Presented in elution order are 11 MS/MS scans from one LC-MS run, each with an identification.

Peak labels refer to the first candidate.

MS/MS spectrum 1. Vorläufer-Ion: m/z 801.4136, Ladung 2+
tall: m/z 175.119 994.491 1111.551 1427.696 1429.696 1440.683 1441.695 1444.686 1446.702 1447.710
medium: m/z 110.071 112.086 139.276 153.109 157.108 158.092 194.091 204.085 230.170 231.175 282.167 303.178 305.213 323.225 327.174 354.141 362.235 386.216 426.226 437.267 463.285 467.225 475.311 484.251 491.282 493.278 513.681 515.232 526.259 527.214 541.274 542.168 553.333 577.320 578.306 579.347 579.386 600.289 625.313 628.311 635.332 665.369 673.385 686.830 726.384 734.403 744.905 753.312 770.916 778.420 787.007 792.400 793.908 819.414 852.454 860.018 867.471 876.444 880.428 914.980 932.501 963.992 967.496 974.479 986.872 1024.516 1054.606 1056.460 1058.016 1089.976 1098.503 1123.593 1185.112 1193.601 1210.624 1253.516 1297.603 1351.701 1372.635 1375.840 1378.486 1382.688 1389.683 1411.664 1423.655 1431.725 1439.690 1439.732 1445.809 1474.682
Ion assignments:
- y1, 175.119
- y3, 303.178
- y8, 726.384
- y11, 967.496
- y11++, 484.251
- y12, 1024.516
- y13, 1111.551
- b1, 362.235
- b2, 491.282
- b3, 578.306
- b4, 635.332
- b6, 819.414
- b7, 876.444
- b14, 1427.696
- y1-H2O, 157.108
- y1-NH3, 158.092
- y4-H2O, 386.216
- y6-NH3, 541.274
- a2, 463.285
- p-H2O++, 792.400
- internal-PSGPAG, 467.225
- R-NH3 immonium, 112.086
- intact tag, 305.213
Plausible peptides: {"(+304.21)-GESGPSGPAGPTGAR": "almost certain"}
Cleavages seen: 8 of 14

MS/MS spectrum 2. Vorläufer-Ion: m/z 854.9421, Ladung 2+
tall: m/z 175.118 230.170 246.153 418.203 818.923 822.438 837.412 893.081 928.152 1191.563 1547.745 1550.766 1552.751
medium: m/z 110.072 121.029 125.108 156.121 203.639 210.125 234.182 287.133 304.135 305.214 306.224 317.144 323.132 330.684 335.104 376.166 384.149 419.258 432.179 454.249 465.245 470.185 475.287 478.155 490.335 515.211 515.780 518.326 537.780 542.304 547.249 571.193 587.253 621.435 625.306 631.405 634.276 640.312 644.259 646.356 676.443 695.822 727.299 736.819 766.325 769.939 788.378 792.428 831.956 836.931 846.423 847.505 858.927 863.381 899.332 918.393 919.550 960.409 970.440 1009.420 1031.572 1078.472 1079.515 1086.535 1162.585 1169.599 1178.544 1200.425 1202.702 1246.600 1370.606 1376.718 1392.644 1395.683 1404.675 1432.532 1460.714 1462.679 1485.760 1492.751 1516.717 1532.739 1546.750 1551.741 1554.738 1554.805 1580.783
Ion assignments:
- y1, 175.118
- y3, 418.203
- y4, 547.249
- y5, 634.276
- y7, 863.381
- y9, 1078.472
- y10, 1191.563
- b1, 419.258
- b2, 518.326
- b3, 631.405
- y2-NH3, 287.133
- y8-NH3, 960.409
- a2, 490.335
- p-NH3++, 846.423
- intact tag, 305.214
Plausible peptides: {"(+304.21)-NVLTNTQSENER": "almost certain"}
Cleavages seen: 8 of 11

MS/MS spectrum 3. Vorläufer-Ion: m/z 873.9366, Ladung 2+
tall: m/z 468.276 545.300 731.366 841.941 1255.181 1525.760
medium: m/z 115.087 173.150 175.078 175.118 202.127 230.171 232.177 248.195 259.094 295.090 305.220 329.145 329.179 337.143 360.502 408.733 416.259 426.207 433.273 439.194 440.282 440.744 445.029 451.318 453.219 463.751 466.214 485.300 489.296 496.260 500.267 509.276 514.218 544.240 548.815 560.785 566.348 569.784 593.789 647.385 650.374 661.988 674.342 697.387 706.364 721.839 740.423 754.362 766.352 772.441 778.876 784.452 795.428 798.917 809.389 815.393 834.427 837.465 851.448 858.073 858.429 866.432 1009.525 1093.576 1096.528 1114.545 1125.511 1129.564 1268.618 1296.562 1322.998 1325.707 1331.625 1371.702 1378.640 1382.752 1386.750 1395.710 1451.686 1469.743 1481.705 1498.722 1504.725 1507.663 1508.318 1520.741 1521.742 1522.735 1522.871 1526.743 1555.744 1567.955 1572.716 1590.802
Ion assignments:
- y1, 175.118
- y4, 416.259
- y5, 545.300
- y6, 674.342
- b1, 468.276
- b3, 697.387
- b8, 1331.625
- y8-CH4SO, 858.429
- y10-CH4SO, 1114.545
- b6-CH4SO, 1009.525
- a1, 440.282
Plausible peptides: {"(+304.21)-YTQQTM(+15.99)EEALGR": "highly likely"}
Cleavages seen: 6 of 11

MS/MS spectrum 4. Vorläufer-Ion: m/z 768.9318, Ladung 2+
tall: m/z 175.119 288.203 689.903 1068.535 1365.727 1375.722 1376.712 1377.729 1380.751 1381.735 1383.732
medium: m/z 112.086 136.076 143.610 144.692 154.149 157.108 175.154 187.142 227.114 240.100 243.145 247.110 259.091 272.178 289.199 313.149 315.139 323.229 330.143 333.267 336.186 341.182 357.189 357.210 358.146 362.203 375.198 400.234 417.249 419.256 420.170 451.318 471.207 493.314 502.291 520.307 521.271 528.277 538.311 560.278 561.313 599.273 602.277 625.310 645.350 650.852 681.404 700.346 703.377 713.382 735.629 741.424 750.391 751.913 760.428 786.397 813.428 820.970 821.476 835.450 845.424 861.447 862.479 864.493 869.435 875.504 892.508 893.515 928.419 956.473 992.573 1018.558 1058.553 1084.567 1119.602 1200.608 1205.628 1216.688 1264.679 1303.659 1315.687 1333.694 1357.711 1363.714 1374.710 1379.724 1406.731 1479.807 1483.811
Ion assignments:
- y1, 175.119
- y2, 288.203
- y3, 417.249
- y5, 645.350
- b1, 419.256
- b2, 520.307
- b6, 892.508
- y1-H2O, 157.108
- y4-H2O, 528.277
- y7-NH3, 786.397
- b2-H2O, 502.291
- p-NH3++, 760.428
- R-NH3 immonium, 112.086
Plausible peptides: {"(+304.21)-NTLTTGVEEIR": "almost certain"}
Cleavages seen: 6 of 10

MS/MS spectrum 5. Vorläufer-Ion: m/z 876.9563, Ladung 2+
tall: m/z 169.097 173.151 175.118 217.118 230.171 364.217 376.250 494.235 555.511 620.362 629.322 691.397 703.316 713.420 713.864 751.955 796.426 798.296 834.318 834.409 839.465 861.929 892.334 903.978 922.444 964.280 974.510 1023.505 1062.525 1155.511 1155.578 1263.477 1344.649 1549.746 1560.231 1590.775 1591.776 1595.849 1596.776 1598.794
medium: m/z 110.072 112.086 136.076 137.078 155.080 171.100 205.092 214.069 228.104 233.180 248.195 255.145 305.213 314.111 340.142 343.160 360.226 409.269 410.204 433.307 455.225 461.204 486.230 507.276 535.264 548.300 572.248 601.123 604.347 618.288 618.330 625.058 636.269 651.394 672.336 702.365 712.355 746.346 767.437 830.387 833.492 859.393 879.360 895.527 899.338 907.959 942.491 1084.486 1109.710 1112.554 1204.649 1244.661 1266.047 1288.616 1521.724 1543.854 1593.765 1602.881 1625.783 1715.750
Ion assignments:
- y1, 175.118
- y8, 834.409
- y10, 1062.525
- b2, 507.276
- b3, 620.362
- b4, 691.397
- y5-NH3, 618.288
- y7-NH3, 746.346
- y13-NH3, 1344.649
- y13-H2O++, 672.336
- R-NH3 immonium, 112.086
- Y immonium, 136.076
- intact tag, 305.213
Plausible peptides: {"(+304.21)-SDLAVEAGAPYAER": "highly likely"}
Cleavages seen: 5 of 13

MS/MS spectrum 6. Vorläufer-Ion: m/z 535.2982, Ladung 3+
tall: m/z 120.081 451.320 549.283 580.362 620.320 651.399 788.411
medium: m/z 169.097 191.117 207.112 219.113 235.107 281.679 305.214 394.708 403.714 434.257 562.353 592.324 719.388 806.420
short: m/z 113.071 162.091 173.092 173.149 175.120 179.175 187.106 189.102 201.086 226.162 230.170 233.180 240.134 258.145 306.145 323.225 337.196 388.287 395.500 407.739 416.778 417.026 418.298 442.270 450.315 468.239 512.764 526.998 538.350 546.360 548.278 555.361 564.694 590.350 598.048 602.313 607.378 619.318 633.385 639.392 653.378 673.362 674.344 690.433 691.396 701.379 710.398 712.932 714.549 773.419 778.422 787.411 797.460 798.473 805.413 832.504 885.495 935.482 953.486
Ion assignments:
- y1, 451.320
- y1++, 226.162
- y2, 580.362
- y3, 651.399
- y4, 798.473
- y5, 885.495
- b1, 434.257
- b2, 549.283
- b3, 620.320
- b4, 719.388
- b5, 806.420
- b6, 953.486
- y2-H2O, 562.353
- y2-H2O++, 281.679
- y3-H2O, 633.385
- b3-H2O, 602.313
- b4-H2O, 701.379
- b5-H2O, 788.411
- b6-H2O, 935.482
- a3, 592.324
- a4, 691.396
- a5, 778.422
- internal-VS-H2O, 169.097
- internal-AE-CO, 173.092
- internal-VS, 187.106
- internal-FA-CO, 191.117
- internal-AE, 201.086
- internal-SF-CO, 207.112
- internal-FA, 219.113
- internal-SF, 235.107
- internal-AVS-H2O, 240.134
- internal-AVS, 258.145
- internal-SFA, 306.145
- F immonium, 120.081
- intact tag, 305.214
Plausible peptides: {"(+304.21)-EDAVSFAEK(+304.21)": "almost certain"}
Cleavages seen: 8 of 8

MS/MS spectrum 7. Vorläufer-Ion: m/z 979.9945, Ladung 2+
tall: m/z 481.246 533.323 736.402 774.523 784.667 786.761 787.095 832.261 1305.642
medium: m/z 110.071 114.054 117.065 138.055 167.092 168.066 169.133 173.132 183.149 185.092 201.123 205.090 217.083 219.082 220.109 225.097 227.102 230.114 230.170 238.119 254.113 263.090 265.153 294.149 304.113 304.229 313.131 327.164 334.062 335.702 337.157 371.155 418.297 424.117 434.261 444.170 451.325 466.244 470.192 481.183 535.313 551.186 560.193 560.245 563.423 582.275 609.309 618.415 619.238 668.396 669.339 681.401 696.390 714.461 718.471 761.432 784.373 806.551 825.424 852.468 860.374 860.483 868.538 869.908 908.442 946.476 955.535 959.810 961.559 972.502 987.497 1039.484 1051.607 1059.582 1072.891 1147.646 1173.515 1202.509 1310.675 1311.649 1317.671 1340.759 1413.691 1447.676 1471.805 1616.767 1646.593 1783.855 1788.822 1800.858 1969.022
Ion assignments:
- y1, 451.325
- y9, 1340.759
- y10, 1471.805
- y10++, 736.402
- b1, 114.054
- b2, 185.092
- b6, 619.238
- b9, 860.374
- b3-H2O, 254.113
- b5-H2O, 470.192
Plausible peptides: {"(+42.01)-AASTDMAGLEESFRK(+304.21)": "highly likely"}
Cleavages seen: 6 of 14

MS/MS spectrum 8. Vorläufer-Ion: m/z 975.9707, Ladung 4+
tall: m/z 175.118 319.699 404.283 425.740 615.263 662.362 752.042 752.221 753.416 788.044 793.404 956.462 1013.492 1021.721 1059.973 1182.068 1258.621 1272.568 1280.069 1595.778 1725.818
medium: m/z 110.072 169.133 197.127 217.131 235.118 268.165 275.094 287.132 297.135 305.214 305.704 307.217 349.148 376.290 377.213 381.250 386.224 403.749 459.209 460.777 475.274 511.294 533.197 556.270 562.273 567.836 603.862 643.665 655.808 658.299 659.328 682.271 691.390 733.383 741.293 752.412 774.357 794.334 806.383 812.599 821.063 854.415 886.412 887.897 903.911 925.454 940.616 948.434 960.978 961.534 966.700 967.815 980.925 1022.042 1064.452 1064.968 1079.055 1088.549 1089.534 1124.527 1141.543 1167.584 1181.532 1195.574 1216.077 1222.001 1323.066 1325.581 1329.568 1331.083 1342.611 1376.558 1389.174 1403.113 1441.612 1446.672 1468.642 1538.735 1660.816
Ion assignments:
- y1, 175.118
- y5, 662.362
- y6, 793.404
- y7, 956.462
- y8, 1013.492
- y9, 1141.543
- y11, 1342.611
- y13, 1538.735
- y14, 1595.778
- b1, 404.283
- b3++, 319.699
- b4, 753.416
- b4++, 377.213
- b5++, 425.740
- b6++, 475.274
- b18++, 1182.068
- y9-NH3, 1124.527
- y11-NH3, 1325.581
- a1, 376.290
- internal-PVA, 268.165
- internal-QGY, 349.148
- internal-PVAL, 381.250
- H immonium, 110.072
- intact tag, 305.214
Plausible peptides: {"(+304.21)-VPHDPVALEEHFRDDDEGPVSNQGYMPYLNR": "highly likely"}
Cleavages seen: 14 of 30

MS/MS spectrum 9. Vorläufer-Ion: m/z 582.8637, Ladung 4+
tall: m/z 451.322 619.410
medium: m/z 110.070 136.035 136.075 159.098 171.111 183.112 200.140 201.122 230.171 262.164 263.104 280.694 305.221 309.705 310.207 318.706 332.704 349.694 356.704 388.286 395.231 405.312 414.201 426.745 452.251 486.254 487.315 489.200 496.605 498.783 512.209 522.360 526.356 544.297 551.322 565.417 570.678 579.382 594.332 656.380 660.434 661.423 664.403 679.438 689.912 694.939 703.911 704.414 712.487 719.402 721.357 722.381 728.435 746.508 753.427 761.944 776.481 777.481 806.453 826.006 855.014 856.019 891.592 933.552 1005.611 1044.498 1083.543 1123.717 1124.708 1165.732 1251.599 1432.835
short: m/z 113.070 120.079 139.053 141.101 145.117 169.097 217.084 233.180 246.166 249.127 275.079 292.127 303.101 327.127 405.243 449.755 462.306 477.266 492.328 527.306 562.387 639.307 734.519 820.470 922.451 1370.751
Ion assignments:
- y1, 451.322
- y2, 522.360
- y3, 619.410
- y3++, 310.207
- y4++, 526.356
- y8++, 776.481
- b1, 452.251
- b2, 551.322
- b3, 664.403
- b4, 777.481
- internal-NLK(+304.21), 660.434
- internal-C(+57.02)NLK(+304.21), 820.470
Plausible peptides: {"(+304.21)-M(+15.99)VILLC(+57.02)NLK(+304.21)PAK(+304.21)": "almost certain"}
Cleavages seen: 8 of 11

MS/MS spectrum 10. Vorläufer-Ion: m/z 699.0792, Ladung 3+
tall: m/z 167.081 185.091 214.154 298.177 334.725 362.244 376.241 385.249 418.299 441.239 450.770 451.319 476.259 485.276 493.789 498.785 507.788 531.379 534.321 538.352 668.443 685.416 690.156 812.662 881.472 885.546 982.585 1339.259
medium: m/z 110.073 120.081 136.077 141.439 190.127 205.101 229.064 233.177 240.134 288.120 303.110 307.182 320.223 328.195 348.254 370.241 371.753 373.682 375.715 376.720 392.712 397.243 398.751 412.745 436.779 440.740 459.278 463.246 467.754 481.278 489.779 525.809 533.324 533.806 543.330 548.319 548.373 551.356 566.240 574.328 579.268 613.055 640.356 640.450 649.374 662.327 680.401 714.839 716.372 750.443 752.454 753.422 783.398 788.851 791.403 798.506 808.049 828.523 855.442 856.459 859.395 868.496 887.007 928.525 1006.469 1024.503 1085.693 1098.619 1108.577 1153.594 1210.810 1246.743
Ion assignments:
- y1, 451.319
- y2, 538.352
- y3, 685.416
- y4, 798.506
- y5, 885.546
- y6, 982.585
- b1, 418.299
- b2, 531.379
- b3, 668.443
- b3++, 334.725
- b4++, 385.249
- b5++, 450.770
- b6++, 507.788
- b9++, 649.374
- b4-H2O++, 376.241
- b6-H2O++, 498.785
- b7-H2O++, 548.319
- b9-H2O++, 640.356
- a3, 640.450
- internal-PSL, 298.177
- internal-VPSL, 397.243
- H immonium, 110.073
- F immonium, 120.081
Plausible peptides: {"(+304.21)-LLHTMNVPSLFSK(+304.21)": "almost certain"}
Cleavages seen: 12 of 12

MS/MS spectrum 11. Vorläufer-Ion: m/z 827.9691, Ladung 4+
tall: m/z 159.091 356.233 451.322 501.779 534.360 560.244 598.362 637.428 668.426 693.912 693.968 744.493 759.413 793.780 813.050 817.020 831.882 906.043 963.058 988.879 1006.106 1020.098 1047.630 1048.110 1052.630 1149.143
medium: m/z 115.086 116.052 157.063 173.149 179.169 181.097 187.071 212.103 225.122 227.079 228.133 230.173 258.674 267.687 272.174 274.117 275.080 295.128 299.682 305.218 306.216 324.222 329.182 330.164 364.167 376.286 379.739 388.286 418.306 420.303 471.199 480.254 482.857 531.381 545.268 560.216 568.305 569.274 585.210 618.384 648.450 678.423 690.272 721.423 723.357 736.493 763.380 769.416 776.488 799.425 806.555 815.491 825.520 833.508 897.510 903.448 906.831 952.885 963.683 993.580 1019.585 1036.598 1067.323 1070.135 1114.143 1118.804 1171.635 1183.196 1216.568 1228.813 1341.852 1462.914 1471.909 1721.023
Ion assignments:
- y1, 451.322
- y2, 598.362
- y2++, 299.682
- y5, 897.510
- b1, 418.306
- b2, 531.381
- b3, 963.683
- b7++, 637.428
- b8++, 693.968
- b9++, 744.493
- b11++, 906.043
- b12++, 963.058
- b13++, 1019.585
- b14++, 1070.135
- y2-CH4SO, 534.360
- y4-CH4SO, 776.488
- y5-CH4SO, 833.508
- b10-H2O++, 817.020
- internal-PGG, 212.103
- internal-NLT, 329.182
- W immonium, 159.091
Plausible peptides: {"(+304.21)-LLK(+304.21)PGGVLTYC(+57.02)NLTSWGELM(+15.99)K(+304.21)": "almost certain"}
Cleavages seen: 13 of 20

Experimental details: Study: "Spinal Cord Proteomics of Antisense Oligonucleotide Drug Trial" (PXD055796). Organism: Homo sapiens. The sample: run type: fraction series; material: spinal cord tissue; extract: high-pH reversed-phase peptide fraction; fraction: 57. Peptides were produced with trypsin as the protease. Instrument: Orbitrap Astral, HCD.